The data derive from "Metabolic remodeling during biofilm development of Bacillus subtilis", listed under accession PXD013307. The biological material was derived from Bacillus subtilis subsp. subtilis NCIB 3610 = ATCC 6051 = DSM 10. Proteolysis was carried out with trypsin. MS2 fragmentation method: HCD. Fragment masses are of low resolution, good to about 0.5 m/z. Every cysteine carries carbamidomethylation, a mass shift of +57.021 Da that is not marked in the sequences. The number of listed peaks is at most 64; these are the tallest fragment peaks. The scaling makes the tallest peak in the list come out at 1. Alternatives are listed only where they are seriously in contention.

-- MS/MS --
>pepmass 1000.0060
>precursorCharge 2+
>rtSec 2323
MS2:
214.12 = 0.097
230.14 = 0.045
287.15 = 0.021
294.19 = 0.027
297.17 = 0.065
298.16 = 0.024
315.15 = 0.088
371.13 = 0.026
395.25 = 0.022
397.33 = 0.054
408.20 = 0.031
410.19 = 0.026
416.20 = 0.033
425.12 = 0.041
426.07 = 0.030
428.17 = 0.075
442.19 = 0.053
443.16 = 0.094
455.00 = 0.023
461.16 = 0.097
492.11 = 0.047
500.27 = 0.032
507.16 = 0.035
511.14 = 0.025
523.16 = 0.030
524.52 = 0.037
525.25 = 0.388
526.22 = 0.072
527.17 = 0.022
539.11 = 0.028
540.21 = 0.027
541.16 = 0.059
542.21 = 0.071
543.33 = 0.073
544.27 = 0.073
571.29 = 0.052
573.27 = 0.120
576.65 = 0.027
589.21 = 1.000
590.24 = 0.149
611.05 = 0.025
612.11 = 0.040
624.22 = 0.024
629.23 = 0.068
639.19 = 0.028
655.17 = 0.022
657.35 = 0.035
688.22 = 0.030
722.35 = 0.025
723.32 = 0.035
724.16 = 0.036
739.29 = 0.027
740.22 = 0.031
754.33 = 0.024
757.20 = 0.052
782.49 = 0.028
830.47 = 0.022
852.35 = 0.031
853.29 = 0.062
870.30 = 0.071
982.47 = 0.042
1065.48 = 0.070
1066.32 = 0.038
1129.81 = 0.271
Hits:
- NVTQGEQIPAMAAVPPTM[Oxidation]K 0.99
Calculated mass: 1997.9914 Da
Mass error: +3.0 ppm
Matched intensity: 55%
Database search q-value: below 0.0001
From protein: Oligopeptide ABC transporter substrate-binding protein OppA (oppA, A0AAQ3IIV1)
Organism: Bacillus subtilis
Order taken from the database: N1-V2, P9-M11, M18-K19
Peak identities: 214.12 = b2, 287.15 = a3, 294.19 = y2, 297.17 = b3-H2O, 315.15 = b3, 395.25 = y3, 425.12 = b4-H2O, 443.16 = b4, 492.11 = y4, 500.27 = b5, 571.29 = y5-H2O, 589.21 = y5, 590.24 = y5 isotope, 612.11 = b6-NH3, 629.23 = b6, 688.22 = y6, 739.29 = b7-H2O, 740.22 = b7-NH3, 757.20 = b7, 830.47 = y8, 852.35 = b8-H2O, 853.29 = b8-NH3, 870.30 = b8, 1129.81 = y11